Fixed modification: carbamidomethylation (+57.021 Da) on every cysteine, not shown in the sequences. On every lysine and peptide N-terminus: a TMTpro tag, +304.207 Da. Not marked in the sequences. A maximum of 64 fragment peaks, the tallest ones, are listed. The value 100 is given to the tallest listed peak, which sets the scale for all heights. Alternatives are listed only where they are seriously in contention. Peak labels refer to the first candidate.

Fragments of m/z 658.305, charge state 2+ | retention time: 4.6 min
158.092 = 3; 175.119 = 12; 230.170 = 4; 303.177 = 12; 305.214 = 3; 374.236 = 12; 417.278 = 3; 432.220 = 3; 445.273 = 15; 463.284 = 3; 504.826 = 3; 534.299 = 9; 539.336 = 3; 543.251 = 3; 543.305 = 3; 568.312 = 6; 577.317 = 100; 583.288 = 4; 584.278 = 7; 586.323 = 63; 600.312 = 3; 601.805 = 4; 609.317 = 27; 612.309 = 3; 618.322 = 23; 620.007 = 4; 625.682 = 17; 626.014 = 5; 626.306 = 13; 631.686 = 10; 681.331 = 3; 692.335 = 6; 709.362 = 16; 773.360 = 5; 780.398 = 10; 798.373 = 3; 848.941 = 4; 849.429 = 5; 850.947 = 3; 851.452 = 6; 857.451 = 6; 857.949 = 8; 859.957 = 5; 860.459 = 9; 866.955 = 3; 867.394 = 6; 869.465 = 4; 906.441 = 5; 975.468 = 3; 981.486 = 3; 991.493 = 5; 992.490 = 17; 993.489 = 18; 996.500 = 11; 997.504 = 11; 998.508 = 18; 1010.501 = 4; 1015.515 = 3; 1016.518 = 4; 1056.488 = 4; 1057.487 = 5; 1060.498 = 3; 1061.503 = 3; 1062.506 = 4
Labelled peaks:
y1 +R 175.119
y3 +GA 303.177
y4 +E 432.220
y7 +PPM(ox) 773.360
b2 +S(ph)A 543.251
y1-NH3 158.092
y7-CH4SO 709.362
y8-CH4SO 780.398
b2-H3PO4 445.273
a3 612.309
precursor-H3PO4++ 609.317
precursor-CH4SO++ 626.306
cleaved tag 305.214
Proposed peptides:
1. S(ph)APPM(ox)EGAR, 0.90
Elemental formula: C45[13C]7H88N13[15N]2O20PS
Calculated mass: 1314.5964 Da
Explained intensity: 21%
Backbone bonds with an ion: 4 of 8
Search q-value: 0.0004
Source protein: Prostate tumor-overexpressed gene 1 protein (PTOV1, Q86YD1)
Position in protein: 53-61
Observed mass: 1314.595 Da

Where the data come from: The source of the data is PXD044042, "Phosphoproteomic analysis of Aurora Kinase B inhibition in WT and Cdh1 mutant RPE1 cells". Taxon: Homo sapiens. Sample conditions: strain: RPE1; material: cells; tmt mix: wild type and Cdh1 mutant, barasertib and untreated. The enzyme used for digestion was trypsin. Run on Orbitrap Eclipse, fragmented with HCD.